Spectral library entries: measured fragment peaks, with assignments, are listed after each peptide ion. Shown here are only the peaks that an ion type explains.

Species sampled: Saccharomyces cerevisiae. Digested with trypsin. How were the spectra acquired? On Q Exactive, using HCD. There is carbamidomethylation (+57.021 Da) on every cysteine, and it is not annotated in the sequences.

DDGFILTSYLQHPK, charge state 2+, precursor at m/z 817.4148
120.081 (48) <Imm-F>
129.102 (10) <y1-H2O>
130.086 (8) <y1-NH3>
136.076 (26) <Imm-Y>
147.113 (10) <y1>
203.067 (9) <a2>
231.062 (25) <b2>
244.165 (29) <y2>
261.159 (7) <internal FI>
288.083 (77) <b3>
320.122 (10) <internal DGF>
381.225 (20) <y3>
407.159 (45) <a4>
433.212 (11) <internal DGFI>
435.153 (76) <b4>
520.237 (9) <a5>
543.804 (10) <y9 2+>
548.236 (28) <b5>
622.371 (15) <y5>
785.432 (17) <y6>
872.462 (41) <y7>
973.511 (93) <y8>
1086.597 (100) <y9>
1199.680 (30) <y10>
Confidence in the match: almost certain

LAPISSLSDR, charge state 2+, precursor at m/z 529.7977
86.097 (100) <Imm-L/I>
157.134 (17) <a2>
175.120 (19) <y1>
185.129 (15) <b2>
298.176 (8) <internal PIS>
428.731 (9) <y8-H2O 2+>
437.736 (81) <y8 2+>
577.295 (9) <y5>
664.328 (88) <y6>
777.410 (15) <y7>
874.463 (27) <y8>
Confidence in the match: almost certain

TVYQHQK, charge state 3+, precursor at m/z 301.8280
72.082 (85) <Imm-V>
74.061 (54) <y1 2+>
84.045 (40) <Imm-Q-NH3>
84.082 (32) <Imm-K-NH3>
101.072 (18) <Imm-Q>
110.072 (22) <Imm-H>
129.103 (36) <y1-H2O>
130.087 (10) <y1-NH3>
136.076 (83) <Imm-Y>
147.113 (18) <y1>
173.129 (100) <a2>
183.113 (5) <b2-H2O>
201.123 (12) <b2>
206.618 (4) <y3 2+>
257.162 (6) <y2-H2O>
258.144 (10) <y2-NH3>
262.136 (5) <y4-NH3 2+>
266.125 (12) <internal QH>
275.171 (12) <y2>
292.129 (6) <internal YQ>
343.669 (8) <y5-NH3 2+>
352.180 (52) <y5 2+>
401.715 (16) <y6 2+>
412.231 (22) <y3>
429.190 (7) <internal YQH>
522.279 (8) <y4-H2O>
523.263 (14) <y4-NH3>
540.291 (15) <y4>
703.354 (11) <y5>
Confidence in the match: almost certain

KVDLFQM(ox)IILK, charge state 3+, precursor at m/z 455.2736
101.072 (10) <Imm-Q>
120.081 (100) <Imm-F>
129.103 (23) <y1-H2O>
130.087 (12) <y1-NH3>
147.113 (20) <y1>
199.181 (5) <internal II-CO>
201.124 (5) <internal DL-CO>
227.176 (6) <internal II>
229.119 (3) <internal DL>
260.197 (16) <y2>
325.187 (5) <b3-H2O>
343.197 (7) <b3>
366.211 (3) <b6 2+>
373.280 (11) <y3>
374.208 (3) <internal M(ox)II>
376.186 (3) <internal DLF>
381.231 (4) <y6 2+>
433.941 (4) <precursor-CH4SO 3+>
434.274 (5) <precursor-CH4SO 3+ iso1>
439.724 (4) <b7 2+>
486.367 (13) <y4>
569.402 (7) <y5-CH4SO>
575.351 (7) <a5>
603.352 (12) <b5>
633.401 (16) <y5>
697.460 (3) <y6-CH4SO>
731.405 (6) <b6>
744.435 (13) <y6-NH3>
761.458 (10) <y6>
878.428 (3) <b7>
991.522 (3) <b8>
Confidence in the match: almost certain